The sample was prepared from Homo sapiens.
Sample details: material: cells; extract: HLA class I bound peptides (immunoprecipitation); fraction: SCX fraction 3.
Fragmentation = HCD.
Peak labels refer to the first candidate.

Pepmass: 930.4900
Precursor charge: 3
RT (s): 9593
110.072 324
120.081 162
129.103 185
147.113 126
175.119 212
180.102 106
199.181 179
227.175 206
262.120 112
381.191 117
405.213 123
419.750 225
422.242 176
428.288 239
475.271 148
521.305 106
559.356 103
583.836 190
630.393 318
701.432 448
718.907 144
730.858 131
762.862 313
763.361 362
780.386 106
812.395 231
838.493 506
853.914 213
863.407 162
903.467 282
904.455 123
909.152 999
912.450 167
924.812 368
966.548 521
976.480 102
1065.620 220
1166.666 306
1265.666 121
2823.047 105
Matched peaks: 110.072: imm(H), 175.119: y1, 199.181: LL-CO internal, 227.175: LL internal, 419.750: y8++, 475.271: y9-NH3++, 559.356: y5, 583.836: y11++, 630.393: y6, 701.432: y7, 718.907: y14++, 762.862: b13++, 763.361: b13++ M+1, 812.395: b14++, 838.493: y8, 853.914: b15-H2O++, 909.152: p-CH4SO+++, 912.450: b16++, 924.812: p-NH3+++, 966.548: y9, 976.480: b17++, 1065.620: y10, 1166.666: y11
Interpretation: LM(ox)DLLDRHVEDGNVTVQHAALSALR [0.90]
Modified residues: oxidation on M2; Formula: C118H197N37O39S; Calculated mass: 2788.4290 Da; Precursor error: +6.9 ppm; Share of listed intensity explained: 73%; Bonds covered: 10 of 24; Taxon: Homo sapiens; Precursor neutral mass: 2788.448 Da